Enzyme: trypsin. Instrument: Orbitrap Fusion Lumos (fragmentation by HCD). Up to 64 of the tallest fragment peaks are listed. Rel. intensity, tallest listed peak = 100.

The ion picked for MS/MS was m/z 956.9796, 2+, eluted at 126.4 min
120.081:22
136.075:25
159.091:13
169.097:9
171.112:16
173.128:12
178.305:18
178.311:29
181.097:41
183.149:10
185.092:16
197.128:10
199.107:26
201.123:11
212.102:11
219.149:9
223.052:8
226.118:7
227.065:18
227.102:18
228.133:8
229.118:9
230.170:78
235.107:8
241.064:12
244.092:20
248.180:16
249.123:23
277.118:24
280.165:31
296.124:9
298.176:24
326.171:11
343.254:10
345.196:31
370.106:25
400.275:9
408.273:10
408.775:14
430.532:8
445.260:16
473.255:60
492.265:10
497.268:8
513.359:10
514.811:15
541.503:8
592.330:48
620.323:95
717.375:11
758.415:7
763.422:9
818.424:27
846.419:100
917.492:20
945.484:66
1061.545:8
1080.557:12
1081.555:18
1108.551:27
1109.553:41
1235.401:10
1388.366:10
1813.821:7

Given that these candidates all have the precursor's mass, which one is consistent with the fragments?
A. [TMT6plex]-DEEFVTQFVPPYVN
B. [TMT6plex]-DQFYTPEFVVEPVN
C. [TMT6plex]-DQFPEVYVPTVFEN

C, peptide [TMT6plex]-DQFPEVYVPTVFEN. Matched ions (b and y): 1 for A, 3 for B and 7 for C.

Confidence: 99%
Interpreted peaks: b5 (846.419) | b3 (620.323) | whole tag (230.170) | b6 (945.484) | b2 (473.255) | a3 (592.330) | b1 (345.196) | internal-VPT-H2O (280.165) | b7 (1108.551) | a5 (818.424) | imm Y (136.075) | internal-VPT (298.176) | imm F (120.081) | a6 (917.492) | y2-H2O (244.092) | a2 (445.260) | a7 (1080.557) | b4 (717.375) | internal-PEV (326.171)